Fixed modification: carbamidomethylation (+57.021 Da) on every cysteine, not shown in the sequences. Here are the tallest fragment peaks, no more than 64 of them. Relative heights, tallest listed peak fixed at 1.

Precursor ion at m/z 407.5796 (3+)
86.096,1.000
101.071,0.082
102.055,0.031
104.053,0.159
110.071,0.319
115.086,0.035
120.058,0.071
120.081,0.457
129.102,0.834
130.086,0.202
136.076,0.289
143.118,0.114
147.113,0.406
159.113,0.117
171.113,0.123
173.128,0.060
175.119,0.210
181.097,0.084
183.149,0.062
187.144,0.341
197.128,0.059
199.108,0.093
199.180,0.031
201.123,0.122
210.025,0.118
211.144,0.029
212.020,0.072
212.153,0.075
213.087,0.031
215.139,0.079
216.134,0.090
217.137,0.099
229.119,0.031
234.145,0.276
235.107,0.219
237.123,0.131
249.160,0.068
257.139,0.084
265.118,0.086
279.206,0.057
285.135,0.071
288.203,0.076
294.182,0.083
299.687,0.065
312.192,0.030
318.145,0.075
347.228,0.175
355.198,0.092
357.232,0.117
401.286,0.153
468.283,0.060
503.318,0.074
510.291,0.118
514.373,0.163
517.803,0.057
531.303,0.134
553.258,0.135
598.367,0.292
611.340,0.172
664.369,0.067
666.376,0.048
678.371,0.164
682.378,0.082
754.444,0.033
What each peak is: imm L/I 86.10, y1-H2O 129.10, y1-NH3 130.09, imm Y 136.08, y1 147.11, b2-NH3 211.14, y2-H2O 216.13, y2 234.15, int(PTL-H2O) 294.18, int(PTL) 312.19, y3 347.23, y4 510.29, y5 611.34, y6-H2O 664.37, y6 682.38
Sequence: VKPTLATYLSK
Estimated probability: 99%
Mods: none
Chemical formula: C57H97N13O16
Calculated monoisotopic mass: 1219.7176 Da
Precursor mass error: -0.5 ppm
Bond coverage: 6 of 10
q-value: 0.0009
From protein: Secreted frizzled-related protein 4 (SFRP4, Q6FHJ7)
Protein positions: 183-193
Order taken from the database: V1-L5

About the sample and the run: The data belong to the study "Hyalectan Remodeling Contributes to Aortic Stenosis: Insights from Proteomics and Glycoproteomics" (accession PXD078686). The sample was sourced from Homo sapiens. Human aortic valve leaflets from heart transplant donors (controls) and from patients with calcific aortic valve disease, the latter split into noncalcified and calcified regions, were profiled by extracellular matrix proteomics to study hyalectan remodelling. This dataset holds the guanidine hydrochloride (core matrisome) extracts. The sample: material: aortic valve leaflet; extract: 4 M guanidine hydrochloride extract (core matrisome), deglycosylated. Cleavage enzyme: trypsin. Spectra from Q Exactive HF, fragmentation method HCD.